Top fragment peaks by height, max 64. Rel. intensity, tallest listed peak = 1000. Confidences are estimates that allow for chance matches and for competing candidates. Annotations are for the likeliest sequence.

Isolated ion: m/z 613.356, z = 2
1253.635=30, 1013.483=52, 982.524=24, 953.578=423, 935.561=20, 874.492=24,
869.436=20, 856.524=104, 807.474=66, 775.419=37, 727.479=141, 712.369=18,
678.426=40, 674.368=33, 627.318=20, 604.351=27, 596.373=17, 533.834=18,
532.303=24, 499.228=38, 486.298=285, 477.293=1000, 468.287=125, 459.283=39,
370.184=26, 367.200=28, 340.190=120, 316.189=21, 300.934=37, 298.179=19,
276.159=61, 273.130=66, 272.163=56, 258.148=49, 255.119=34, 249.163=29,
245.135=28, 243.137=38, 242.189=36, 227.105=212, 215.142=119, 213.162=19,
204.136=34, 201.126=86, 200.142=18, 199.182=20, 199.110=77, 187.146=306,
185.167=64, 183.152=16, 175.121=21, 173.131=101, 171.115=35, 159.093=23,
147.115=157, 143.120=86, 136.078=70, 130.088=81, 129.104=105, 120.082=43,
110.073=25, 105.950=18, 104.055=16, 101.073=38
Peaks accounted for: 147.115 y1, 276.159 y2, 486.298 y4, 727.479 y6, 856.524 y7, 953.578 y8, 477.293 y8(2+), 533.834 y9(2+), 273.130 b2, 370.184 b3, 499.228 b4, 129.104 y1-H2O, 130.088 y1-NH3, 258.148 y2-H2O, 468.287 y4-H2O, 935.561 y8-H2O, 255.119 b2-H2O, 245.135 a2, 604.351 p-H2O(2+), 199.110 int PE-CO, 215.142 int EL-CO, 227.105 int PE, 242.189 int LK, 243.137 int EL, 340.190 int LPE, 678.426 int PELKPI, 104.055 immonium M
Ranking:
1. (fo)-MLPELKPIEK	0.85
Elemental formula: C56H96N12O16S | Cleavages seen: 7 of 9 | Protein match: DNA ligase (ligA, A0ABM9UZ03) | Protein positions: 1-10 | Protein's organism: Leuconostoc gasicomitatum

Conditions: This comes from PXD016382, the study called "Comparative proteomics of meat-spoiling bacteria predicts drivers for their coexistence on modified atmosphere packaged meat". Recorded for this sample: material: bacterial cells; medium: meat simulation medium; time: exponential growth phase. Cleaved with trypsin. MS2 spectra: HCD, acquired on Q Exactive HF-X.